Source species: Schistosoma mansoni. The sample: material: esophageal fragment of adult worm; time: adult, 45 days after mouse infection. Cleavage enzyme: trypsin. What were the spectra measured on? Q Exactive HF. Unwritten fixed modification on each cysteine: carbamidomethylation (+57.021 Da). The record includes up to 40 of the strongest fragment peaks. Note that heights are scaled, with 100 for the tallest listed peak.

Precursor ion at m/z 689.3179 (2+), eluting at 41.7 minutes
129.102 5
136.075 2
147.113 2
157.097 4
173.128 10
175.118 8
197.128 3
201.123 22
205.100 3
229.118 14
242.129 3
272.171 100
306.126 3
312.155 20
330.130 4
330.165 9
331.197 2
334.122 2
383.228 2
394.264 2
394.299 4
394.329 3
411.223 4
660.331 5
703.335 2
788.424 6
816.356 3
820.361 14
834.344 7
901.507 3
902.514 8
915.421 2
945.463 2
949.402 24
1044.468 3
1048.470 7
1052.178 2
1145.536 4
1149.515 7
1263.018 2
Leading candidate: DLTVECSVSDPR (prob. 99%)
Mods: only the fixed ones
Elemental formula: C55H92N16O23S
Precursor error: -2.1 ppm
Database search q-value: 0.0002
Precursor neutral mass: 1376.621 Da
Stretches of unproven order: D1-L2, S7-D10
Peaks accounted for:
ion	m/z
y(1)	175.118
a(2)	201.123
b(2)	229.118
y(2)	272.171
b(3)-H2O	312.155
b(3)	330.165
b(4)-H2O	411.223
y(6)	660.331
y(7)	820.361
y(8)	949.402
y(9)	1048.470
y(10)	1149.515